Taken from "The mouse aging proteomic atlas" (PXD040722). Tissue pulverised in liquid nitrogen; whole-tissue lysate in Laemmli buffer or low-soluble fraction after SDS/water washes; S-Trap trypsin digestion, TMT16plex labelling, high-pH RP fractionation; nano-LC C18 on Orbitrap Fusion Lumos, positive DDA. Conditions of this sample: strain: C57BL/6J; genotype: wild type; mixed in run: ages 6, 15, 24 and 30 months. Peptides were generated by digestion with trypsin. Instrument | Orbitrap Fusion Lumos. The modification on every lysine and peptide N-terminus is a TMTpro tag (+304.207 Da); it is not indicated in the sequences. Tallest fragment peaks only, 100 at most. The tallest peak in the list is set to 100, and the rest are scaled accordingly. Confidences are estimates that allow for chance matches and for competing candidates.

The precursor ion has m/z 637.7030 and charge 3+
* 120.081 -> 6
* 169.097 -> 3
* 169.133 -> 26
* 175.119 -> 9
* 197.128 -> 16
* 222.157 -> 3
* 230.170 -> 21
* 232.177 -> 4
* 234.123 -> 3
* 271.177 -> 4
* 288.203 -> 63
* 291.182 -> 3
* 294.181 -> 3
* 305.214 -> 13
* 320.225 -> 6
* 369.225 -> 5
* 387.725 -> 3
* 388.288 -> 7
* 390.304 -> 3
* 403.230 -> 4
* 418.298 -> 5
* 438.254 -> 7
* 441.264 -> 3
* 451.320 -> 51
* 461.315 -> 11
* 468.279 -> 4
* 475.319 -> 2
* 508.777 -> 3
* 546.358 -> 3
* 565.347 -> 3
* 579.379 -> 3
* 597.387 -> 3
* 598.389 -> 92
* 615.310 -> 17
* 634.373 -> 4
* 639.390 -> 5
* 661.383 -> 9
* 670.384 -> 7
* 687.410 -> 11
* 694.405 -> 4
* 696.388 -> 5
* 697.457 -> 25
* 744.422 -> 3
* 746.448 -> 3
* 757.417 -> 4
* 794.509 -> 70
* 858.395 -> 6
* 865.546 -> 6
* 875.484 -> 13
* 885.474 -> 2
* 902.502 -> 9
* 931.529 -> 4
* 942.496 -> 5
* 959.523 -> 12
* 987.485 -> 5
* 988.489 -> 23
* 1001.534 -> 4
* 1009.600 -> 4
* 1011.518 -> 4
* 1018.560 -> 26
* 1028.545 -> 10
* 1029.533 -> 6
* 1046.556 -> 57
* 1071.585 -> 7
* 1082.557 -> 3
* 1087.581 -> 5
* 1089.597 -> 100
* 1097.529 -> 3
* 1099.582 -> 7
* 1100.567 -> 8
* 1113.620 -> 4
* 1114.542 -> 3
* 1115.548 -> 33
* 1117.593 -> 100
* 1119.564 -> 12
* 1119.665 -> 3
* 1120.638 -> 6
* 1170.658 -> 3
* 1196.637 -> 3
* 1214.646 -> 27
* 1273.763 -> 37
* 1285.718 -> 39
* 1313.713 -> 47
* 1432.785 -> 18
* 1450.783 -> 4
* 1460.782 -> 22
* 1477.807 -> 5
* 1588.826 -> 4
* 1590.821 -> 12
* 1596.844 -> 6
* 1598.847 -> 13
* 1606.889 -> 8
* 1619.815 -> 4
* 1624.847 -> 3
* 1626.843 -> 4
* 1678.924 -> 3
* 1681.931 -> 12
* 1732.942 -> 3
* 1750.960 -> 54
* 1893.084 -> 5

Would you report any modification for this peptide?
Modifications to report: none.

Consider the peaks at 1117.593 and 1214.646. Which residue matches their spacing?
The two peaks differ by 97.053; this matches proline (P), residue mass 97.053.

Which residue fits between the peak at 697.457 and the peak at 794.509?
Difference 97.052, in line with proline (P) (residue mass 97.053).

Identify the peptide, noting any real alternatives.
RPESQGSAPVFK (near certain, 99%)

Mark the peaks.
F immonium (120.081), internal AP (169.097), internal PV-CO (169.133), internal PV (197.128), b2-NH3^2+ (271.177), y2-NH3^2+ (291.182), whole tag (305.214), b4^2+ (387.725), y1 (451.320), b1 (461.315), y6-NH3^2+ (468.279), y2 (598.389), b3-NH3 (670.384), b3 (687.410), y3 (697.457), b4-NH3 (757.417), y4 (794.509), y5 (865.546), b5-NH3 (885.474), b5 (902.502), a6 (931.529), b6-NH3 (942.496), b6 (959.523), y7 (1009.600), a7 (1018.560), b7-H2O (1028.545), b7-NH3 (1029.533), b7 (1046.556), a8 (1089.597), b8-H2O (1099.582), b8-NH3 (1100.567), b8 (1117.593), y8-NH3 (1120.638), b9-H2O (1196.637), b9 (1214.646), a10 (1285.718), b10 (1313.713), y11-H2O (1432.785), y11 (1450.783), b11 (1460.782)

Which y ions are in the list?
y1, y2, y3, y4, y5, y7 and y11.